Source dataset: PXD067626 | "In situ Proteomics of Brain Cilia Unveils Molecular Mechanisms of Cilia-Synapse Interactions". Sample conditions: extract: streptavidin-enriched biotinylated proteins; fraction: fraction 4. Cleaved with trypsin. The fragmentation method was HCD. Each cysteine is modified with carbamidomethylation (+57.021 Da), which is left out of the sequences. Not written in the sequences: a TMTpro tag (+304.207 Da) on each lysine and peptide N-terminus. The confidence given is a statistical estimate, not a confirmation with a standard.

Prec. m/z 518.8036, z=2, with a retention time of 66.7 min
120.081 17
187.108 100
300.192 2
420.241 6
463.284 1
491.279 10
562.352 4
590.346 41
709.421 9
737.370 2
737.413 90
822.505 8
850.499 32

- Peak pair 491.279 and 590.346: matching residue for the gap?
  The residue mass of valine (V) is 99.068, which matches the gap of 99.067.

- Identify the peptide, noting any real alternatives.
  {"DAVFIPA": "very high"}

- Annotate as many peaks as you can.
  y2 +PA: 187.108
y3 +I: 300.192
b1 +D: 420.241
b2 +A: 491.279
b3 +V: 590.346
b4 +F: 737.413
b5 +I: 850.499
a2: 463.284
a3: 562.352
a4: 709.421
a5: 822.505
immonium F: 120.081

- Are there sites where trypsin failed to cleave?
  Zero missed sites.

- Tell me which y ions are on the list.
  y2 and y3.

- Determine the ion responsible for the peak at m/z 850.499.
  The peak at m/z 850.499 is b5: the first 5 residues (DAVFI), charge 1+.

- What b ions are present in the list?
  b1, b2, b3, b4 and b5.